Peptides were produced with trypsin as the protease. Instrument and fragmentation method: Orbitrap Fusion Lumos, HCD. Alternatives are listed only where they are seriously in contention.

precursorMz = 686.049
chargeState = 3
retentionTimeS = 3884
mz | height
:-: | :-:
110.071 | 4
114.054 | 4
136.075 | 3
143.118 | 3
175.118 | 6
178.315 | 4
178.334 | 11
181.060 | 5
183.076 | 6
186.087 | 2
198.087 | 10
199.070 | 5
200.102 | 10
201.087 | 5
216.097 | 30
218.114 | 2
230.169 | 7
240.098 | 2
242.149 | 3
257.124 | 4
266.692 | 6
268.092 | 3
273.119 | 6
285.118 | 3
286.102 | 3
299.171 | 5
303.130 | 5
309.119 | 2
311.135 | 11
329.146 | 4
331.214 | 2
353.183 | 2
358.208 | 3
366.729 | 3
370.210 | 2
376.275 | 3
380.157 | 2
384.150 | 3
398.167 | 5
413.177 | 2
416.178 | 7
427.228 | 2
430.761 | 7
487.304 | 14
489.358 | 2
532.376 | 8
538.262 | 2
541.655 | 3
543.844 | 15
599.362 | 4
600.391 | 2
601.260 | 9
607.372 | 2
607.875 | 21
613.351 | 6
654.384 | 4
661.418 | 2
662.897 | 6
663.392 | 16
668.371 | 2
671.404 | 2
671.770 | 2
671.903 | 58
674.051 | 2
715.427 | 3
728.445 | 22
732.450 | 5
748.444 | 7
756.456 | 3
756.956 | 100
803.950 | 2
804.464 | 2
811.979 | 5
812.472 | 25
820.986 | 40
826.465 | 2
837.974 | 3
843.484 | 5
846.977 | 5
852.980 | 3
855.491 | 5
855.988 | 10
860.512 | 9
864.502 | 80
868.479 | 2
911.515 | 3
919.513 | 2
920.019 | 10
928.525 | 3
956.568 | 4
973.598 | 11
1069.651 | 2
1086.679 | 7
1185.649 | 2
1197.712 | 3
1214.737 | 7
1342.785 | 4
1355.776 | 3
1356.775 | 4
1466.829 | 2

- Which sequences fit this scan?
  (ac)-ASQSQGIQQLLQAEK(tmt)R
Estimated probability: 0.99

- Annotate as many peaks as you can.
    114.054 b1
  175.118 y1
  183.076 b2-H2O
  186.087 int(QG)
  198.087 int(SQ-H2O)
  200.102 int(QA)
  201.087 b2
  216.097 int(SQ)
  230.169 whole tag
  242.149 int(IQ)
  257.124 int(QQ)
  266.692 y2++
  273.119 int(SQG)
  285.118 int(SQS-H2O)
  299.171 int(QGI)
  303.130 int(SQS)
  311.135 b3-H2O
  329.146 b3
  331.214 y3++
  366.729 y4++
  370.210 int(IQQ)
  398.167 b4-H2O
  416.178 b4
  427.228 int(QGIQ)
  430.761 y5++
  487.304 y6++
  532.376 y2
  543.844 y7++
  599.362 y8-NH3++
  601.260 b6
  607.875 y8++
  661.418 y3
  662.897 y9-H2O++
  663.392 y9-NH3++
  671.903 y9++
  715.427 y4-NH3
  728.445 y10++
  732.450 y4
  748.444 y11-NH3++
  756.956 y11++
  811.979 y12-H2O++
  812.472 y12-NH3++
  820.986 y12++
  843.484 y5-NH3
  855.491 y13-H2O++
  855.988 y13-NH3++
  860.512 y5
  864.502 y13++
  919.513 y14-H2O++
  920.019 y14-NH3++
  928.525 y14++
  956.568 y6-NH3
  973.598 y6
  1069.651 y7-NH3
  1086.679 y7
  1197.712 y8-NH3
  1214.737 y8
  1342.785 y9

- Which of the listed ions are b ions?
  b1, b2, b3, b4 and b6.